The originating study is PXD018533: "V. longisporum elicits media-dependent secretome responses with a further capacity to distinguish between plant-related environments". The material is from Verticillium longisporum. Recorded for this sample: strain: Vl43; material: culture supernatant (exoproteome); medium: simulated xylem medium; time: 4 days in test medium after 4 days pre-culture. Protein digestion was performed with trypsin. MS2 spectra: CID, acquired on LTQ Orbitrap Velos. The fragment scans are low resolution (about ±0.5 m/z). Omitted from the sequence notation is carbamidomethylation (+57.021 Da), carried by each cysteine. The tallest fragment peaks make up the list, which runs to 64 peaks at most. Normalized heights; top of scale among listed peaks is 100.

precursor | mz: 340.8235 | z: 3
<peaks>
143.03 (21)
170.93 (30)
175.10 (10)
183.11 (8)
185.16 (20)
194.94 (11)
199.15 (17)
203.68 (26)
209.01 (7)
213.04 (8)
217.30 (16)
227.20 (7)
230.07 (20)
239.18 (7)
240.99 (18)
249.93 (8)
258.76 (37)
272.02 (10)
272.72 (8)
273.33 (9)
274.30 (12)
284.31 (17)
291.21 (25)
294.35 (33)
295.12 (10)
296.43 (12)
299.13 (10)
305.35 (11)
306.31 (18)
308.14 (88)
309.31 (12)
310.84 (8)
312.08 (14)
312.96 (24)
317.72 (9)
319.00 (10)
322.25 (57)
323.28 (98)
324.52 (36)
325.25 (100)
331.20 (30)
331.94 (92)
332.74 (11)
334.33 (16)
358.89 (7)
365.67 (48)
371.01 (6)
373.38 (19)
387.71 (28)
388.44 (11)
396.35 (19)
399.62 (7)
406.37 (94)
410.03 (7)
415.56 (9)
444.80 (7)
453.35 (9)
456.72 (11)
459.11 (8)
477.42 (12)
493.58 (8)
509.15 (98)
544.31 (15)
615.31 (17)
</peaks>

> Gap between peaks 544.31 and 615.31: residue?
The match is alanine (A): gap 71.00, residue mass 71.04.

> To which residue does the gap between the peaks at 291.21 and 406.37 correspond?
Observed 115.16, residue mass 115.03, matched to aspartate (D).

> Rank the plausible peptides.
* AHGMFADGSK (strong)

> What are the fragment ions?
406.37	y4
308.14	b6++
365.67	b7++
291.21	y3
312.96	y6++
615.31	b6
544.31	b5
272.72	b5++
239.18	y5++
209.01	b2

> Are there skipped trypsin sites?
No missed cleavages.

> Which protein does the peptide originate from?
rhamnogalacturonan endolyase (BN1708_013672, A0A0G4LN21), residues 229 to 238 (not unique: other genes encoding it, 3).

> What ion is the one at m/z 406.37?
The peak at m/z 406.37 is assigned to y4, which represents the last 4 residues (DGSK), charge 1+.